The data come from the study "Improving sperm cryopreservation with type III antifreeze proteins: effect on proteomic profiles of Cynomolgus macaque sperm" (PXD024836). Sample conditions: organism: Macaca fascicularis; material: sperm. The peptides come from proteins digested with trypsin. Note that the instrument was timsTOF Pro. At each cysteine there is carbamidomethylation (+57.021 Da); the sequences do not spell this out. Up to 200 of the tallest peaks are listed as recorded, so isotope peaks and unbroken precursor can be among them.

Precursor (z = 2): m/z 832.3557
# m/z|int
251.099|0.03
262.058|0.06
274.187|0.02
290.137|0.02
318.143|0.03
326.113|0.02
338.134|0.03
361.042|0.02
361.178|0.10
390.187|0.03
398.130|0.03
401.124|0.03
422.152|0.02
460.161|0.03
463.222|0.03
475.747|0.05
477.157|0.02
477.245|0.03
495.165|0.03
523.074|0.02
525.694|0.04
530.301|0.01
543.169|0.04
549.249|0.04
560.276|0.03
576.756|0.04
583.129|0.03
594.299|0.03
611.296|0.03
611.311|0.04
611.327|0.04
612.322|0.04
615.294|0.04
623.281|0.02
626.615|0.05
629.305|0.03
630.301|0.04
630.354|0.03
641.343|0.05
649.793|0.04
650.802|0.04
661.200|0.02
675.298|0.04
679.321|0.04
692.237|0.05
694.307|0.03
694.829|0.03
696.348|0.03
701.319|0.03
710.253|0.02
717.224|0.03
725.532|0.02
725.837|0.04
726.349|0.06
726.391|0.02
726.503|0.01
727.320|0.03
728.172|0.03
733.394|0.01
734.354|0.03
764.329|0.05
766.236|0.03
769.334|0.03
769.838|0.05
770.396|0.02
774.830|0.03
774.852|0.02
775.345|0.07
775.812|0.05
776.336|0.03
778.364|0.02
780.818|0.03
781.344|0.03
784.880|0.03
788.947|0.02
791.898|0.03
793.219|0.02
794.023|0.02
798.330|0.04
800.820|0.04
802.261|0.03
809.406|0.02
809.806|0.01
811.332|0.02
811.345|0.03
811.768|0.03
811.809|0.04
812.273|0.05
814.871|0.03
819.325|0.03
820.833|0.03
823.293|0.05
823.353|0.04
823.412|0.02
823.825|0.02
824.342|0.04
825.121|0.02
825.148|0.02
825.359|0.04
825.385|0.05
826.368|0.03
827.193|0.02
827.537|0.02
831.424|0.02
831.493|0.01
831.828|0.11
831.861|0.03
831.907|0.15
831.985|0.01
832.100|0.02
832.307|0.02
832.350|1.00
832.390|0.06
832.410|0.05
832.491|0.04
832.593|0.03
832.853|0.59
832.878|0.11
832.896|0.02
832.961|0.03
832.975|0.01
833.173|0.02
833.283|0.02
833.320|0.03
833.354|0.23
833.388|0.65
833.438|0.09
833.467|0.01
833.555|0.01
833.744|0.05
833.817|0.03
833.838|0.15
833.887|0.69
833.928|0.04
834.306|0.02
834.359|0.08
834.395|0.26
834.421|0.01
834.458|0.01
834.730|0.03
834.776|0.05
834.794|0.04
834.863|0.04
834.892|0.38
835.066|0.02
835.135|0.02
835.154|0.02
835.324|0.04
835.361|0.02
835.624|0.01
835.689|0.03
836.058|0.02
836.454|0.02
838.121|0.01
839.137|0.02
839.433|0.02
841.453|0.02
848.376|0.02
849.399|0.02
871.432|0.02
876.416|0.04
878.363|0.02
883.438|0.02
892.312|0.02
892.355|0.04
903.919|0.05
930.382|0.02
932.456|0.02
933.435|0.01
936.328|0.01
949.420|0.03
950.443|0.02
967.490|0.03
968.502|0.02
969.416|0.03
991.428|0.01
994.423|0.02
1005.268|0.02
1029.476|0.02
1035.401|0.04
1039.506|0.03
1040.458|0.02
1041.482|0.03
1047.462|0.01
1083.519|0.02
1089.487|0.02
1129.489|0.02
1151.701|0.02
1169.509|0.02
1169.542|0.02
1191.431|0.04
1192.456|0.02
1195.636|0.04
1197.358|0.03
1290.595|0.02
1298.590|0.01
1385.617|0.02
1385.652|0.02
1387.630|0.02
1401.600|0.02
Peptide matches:
1. DYSESDQIDHLADR: 45%
Peak annotations:
361.18	y3
611.33	y5
726.35	y6
839.43	y7
967.49	y8
1169.54	y10
1298.59	y11
649.79	y11++
1385.62	y12
774.85	y13++
495.17	b4
594.30	y5-NH3
950.44	y8-NH3
576.76	y10-NH3++
477.16	b4-H2O
1035.40	b9-H2O
251.10	a2
338.13	a3
823.35	p-H2O++
823.83	p-NH3++
832.35	p++